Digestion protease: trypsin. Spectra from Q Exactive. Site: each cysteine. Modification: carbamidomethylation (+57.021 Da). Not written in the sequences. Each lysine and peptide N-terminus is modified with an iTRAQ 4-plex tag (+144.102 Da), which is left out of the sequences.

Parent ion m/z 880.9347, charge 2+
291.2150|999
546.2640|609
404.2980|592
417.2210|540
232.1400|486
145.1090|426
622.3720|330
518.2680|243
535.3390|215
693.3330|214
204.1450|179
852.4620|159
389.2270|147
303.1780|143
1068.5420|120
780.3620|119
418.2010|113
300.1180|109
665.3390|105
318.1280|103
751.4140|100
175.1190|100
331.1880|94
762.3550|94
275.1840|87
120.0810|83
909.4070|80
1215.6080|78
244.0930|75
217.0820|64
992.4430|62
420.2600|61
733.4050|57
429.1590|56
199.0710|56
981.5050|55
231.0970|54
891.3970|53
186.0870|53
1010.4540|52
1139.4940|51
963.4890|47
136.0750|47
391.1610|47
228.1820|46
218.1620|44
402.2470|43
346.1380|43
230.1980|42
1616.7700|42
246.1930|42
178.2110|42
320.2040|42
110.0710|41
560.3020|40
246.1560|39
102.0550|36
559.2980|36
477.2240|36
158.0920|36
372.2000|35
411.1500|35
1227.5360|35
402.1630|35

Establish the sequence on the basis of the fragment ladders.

With a charge of 2+, the precursor at m/z 880.9347 amounts to 1759.855 Da as a neutral molecule.

Series: y; read from: C-terminus; start: water plus a proton (19.018):
y1 291.2150: +272.1972 = K(+144.10)
y2 404.2980: +113.0830 = L/I
y3 535.3390: +131.0410 = M
y4 622.3720: +87.0330 = S
y5 751.4140: +129.0420 = E
y6 852.4620: +101.0480 = T
y7 981.5050: +129.0430 = E
y8 1068.5420: +87.0370 = S
y9 1215.6080: +147.0660 = F
From: last y ion; to: whole peptide (MH+); difference: 545.25 = an open gap

b ions in order from the N-terminus, measured from a proton (1.007):
b1 232.1400: +231.1327 = S with the terminal +144.10
b2 303.1780: +71.0380 = A
b3 417.2210: +114.0430 = N
b4 546.2640: +129.0430 = E
b5 693.3330: +147.0690 = F
b6 780.3620: +87.0290 = S
b7 909.4070: +129.0450 = E
b8 1010.4540: +101.0470 = T
b9 1139.4940: +129.0400 = E

Matched to SANEFSETESMLK, 1759.854 Da calc. The steps do not tell L from I, so the letters chosen there are not shown by the ladders.

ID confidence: 99%
Identified fragments:
  291.22 y1+
  546.26 b4+
  404.30 y2+
  417.22 b3+
  232.14 b1+
  145.11 intact tag
  622.37 y4+
  518.27 a4+
  535.34 y3+
  693.33 b5+
  204.15 a1+
  852.46 y6+
  389.23 a3+
  303.18 b2+
  1068.54 y8+
  780.36 b6+
  300.12 int SET-H2O
  665.34 a5+
  318.13 int SET
  751.41 y5+
  762.36 b6-H2O+
  275.18 a2+
  120.08 imm F
  909.41 b7+
  1215.61 y9+
  244.09 int NE
  217.08 int SE
  992.44 b8-H2O+
  733.41 y5-H2O+
  199.07 int SE-H2O
  981.51 y7+
  231.10 int ET
  891.40 b7-H2O+
  186.09 int AN
  1010.45 b8+
  1139.49 b9+
  963.49 y7-H2O+
  391.16 int NEF
  102.06 imm E
  158.09 int AN-CO